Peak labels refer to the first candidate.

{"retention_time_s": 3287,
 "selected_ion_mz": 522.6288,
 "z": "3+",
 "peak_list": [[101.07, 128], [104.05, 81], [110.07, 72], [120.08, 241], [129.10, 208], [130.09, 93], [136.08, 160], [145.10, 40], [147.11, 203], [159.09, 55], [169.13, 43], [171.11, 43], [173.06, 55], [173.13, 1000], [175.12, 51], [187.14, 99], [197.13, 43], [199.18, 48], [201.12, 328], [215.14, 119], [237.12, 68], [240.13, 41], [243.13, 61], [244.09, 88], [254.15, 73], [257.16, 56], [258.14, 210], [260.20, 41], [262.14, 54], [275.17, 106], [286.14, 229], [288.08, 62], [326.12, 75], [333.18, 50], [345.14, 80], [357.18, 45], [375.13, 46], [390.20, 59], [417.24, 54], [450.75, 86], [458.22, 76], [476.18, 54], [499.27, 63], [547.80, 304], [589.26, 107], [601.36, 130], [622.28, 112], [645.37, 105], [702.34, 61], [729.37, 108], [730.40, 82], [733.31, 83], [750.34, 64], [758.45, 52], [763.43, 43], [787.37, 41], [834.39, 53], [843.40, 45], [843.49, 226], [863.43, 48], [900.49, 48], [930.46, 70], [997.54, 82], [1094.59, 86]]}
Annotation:
- y1 +K, 147.11
- y2 +D, 262.14
- y3 +A, 333.18
- y7, 763.43
- y8 +H, 900.49
- y8²⁺, 450.75
- y9 +P, 997.54
- y9²⁺, 499.27
- y10 +P, 1094.59
- y10²⁺, 547.80
- b2 +SL, 201.12
- b3 +G, 258.14
- y1-H2O, 129.10
- y1-NH3, 130.09
- b3-H2O, 240.13
- a2, 173.13
- int(LG), 171.11
- int(TL-CO), 187.14
- int(TL-H2O), 197.13
- int(TL), 215.14
- immonium H, 110.07
- immonium F, 120.08
Candidate peptides: {"SLGTLPPHVFAIADK": "secure, 99%"}
Formula: C73H116N18O20 | Theoretical neutral mass: 1564.8613 Da | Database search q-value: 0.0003 | Protein: Unconventional myosin-VI-like isoform X1 (LOC116306798, A0A6P8J413) | Location: 119-133 | Neutral mass: 1564.865 Da

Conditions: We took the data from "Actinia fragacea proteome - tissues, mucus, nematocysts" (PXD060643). Sample from Actinia fragacea. The sample: material: nematocysts; extract: SDT buffer protein extract, trypsin digest. Digested with trypsin. The mass spectrometer was Q Exactive HF.